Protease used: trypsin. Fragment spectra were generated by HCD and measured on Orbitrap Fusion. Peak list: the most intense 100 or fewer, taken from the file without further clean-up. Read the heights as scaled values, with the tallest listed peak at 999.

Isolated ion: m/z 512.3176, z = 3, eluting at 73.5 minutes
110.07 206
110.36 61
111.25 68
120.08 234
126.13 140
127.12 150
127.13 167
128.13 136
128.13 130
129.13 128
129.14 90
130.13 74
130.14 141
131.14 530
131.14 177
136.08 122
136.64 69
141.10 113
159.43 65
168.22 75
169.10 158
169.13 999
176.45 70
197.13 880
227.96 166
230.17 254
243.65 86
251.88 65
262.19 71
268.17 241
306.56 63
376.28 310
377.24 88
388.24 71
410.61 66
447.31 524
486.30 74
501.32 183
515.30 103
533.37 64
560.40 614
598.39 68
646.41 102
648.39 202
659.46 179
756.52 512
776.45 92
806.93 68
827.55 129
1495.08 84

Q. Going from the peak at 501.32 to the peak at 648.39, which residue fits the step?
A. The residue matching the gap of 147.07 is phenylalanine (F), residue mass 147.07.

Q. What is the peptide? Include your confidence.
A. [TMT6plex]-ASLFQINGVK[TMT6plex]
Chance of being right: 0.99

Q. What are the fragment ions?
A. y1 at 376.28, y4 at 646.41, b2 at 388.24, b3 at 501.32, b4 at 648.39, b5 at 776.45, immonium F at 120.08, tag ion at 230.17, reporter at 126.13, reporter at 127.12, reporter at 127.13, reporter at 128.13, reporter at 128.13, reporter at 129.13, reporter at 129.14, reporter at 130.13, reporter at 130.14, reporter at 131.14, reporter at 131.14

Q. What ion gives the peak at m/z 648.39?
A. m/z 648.39, ion b4, the first 4 residues (ASLF), charge 1+.

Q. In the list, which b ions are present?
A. b2, b3, b4 and b5.

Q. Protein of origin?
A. Protein held out wings (how, O01367), residues 112 to 121.

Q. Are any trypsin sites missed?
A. The peptide contains none.